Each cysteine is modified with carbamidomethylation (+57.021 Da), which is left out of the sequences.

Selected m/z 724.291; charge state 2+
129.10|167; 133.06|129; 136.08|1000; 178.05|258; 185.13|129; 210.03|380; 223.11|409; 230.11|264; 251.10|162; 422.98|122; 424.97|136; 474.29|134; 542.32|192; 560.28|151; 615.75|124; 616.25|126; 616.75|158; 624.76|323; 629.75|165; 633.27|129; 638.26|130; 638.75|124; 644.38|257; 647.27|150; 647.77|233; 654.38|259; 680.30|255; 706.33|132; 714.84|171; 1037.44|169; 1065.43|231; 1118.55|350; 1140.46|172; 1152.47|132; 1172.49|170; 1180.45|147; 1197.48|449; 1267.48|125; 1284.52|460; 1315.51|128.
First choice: YSGGNYR(+10)DNYDN, 75%
Observed mass: 1446.567 Da
Peak assignments: {"136.08": "imm. Y", "1284.52": "y11", "1197.48": "y10", "223.11": "a2", "1065.43": "y8-H2O", "1140.46": "y9", "1037.44": "b9", "251.10": "b2", "1180.45": "y10-NH3", "133.06": "y1", "1315.51": "b11", "1267.48": "y11-NH3"}

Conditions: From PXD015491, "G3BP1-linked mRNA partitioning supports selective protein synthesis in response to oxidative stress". The biological source of the sample is Homo sapiens. The sample: strain: PC-3; material: cells; extract: streptavidin pull-down of APEX-biotinylated proteins; silac mix: light empty-vector APEX control and heavy APEX-G3BP1. The digestion used trypsin. The peptide ions were fragmented by HCD; the mass spectrometer was Orbitrap Fusion Lumos.